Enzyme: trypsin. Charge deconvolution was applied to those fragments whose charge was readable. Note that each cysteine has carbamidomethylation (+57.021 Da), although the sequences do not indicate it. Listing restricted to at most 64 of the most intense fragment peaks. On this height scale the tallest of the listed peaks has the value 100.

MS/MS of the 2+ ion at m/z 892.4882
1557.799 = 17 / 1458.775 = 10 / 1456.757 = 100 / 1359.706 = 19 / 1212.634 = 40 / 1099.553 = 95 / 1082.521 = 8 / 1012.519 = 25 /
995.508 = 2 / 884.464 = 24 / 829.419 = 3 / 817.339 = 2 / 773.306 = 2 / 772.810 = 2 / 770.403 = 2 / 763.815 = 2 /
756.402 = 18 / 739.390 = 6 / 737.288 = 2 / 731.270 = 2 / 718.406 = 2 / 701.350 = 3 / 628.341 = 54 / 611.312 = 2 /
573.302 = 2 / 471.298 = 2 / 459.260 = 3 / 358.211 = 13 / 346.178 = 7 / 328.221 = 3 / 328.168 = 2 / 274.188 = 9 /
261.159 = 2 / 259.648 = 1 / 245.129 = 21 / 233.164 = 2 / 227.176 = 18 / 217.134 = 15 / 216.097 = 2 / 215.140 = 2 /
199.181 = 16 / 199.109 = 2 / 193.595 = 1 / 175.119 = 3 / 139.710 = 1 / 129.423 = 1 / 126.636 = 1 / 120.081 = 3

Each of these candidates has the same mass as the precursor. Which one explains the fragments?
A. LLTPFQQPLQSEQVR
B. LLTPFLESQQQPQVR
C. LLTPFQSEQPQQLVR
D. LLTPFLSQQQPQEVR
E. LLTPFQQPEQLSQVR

D: LLTPFLSQQQPQEVR. b and y ions matched: 8 for A, 9 for B, 8 for C, 13 for D and 8 for E.

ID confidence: very high, 99%
Labelled peaks: 120.081 is imm(F) | 175.119 is y1 | 199.109 is int(TP) | 199.181 is a2 | 215.140 is int(LT) | 216.097 is int(SQ) | 217.134 is int(PF-CO) | 227.176 is b2 | 233.164 is int(FL-CO) | 245.129 is int(PF) | 261.159 is int(FL) | 274.188 is y2 | 328.168 is int(TPF-H2O) | 328.221 is b3 | 346.178 is int(TPF) | 358.211 is int(PFL) | 459.260 is int(LTPF) | 573.302 is int(PFLSQ) | 611.312 is y5-NH3 | 628.341 is y5 | 756.402 is y6 | 770.403 is y13-H2O++ | 884.464 is y7 | 1012.519 is y8 | 1082.521 is y9-NH3 | 1099.553 is y9 | 1212.634 is y10 | 1359.706 is y11 | 1456.757 is y12 | 1557.799 is y13